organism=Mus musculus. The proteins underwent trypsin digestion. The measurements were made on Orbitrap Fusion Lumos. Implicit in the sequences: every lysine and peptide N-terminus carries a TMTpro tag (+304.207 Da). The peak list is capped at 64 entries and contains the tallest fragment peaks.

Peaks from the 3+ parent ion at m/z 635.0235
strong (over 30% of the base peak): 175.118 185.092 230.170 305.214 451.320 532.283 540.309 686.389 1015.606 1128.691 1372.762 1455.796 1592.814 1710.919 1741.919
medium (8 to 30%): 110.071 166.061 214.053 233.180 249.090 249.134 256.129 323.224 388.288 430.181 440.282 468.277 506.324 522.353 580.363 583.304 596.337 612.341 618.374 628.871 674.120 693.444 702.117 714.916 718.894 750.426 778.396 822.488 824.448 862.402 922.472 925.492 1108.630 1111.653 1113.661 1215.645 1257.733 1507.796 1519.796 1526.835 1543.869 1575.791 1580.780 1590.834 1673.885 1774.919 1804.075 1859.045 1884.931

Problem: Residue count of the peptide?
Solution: Peptide length = 12 residues.

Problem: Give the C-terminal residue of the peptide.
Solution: Arginine, i.e. R.

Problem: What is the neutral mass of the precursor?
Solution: It comes to 1902.049 Da, via (m/z − 1.00728) × 3.

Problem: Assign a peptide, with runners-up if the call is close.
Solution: YGALDKN[Deamidated]TAQGR (near certain, 99%)

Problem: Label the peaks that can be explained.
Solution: y5 532.283; tag ion 305.214; y1 175.118; b11-H2O 1710.919; y7++ 540.309; b7++ 686.389; b8-NH3 1455.796; b3 596.337; b1 468.277; b5 824.448; b9-NH3 1526.835; b9 1543.869; a1 440.282; b6++ 628.871

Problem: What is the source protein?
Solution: Dehydrogenase/reductase SDR family member 7B (Dhrs7b, Q99J47), residues 254 to 265.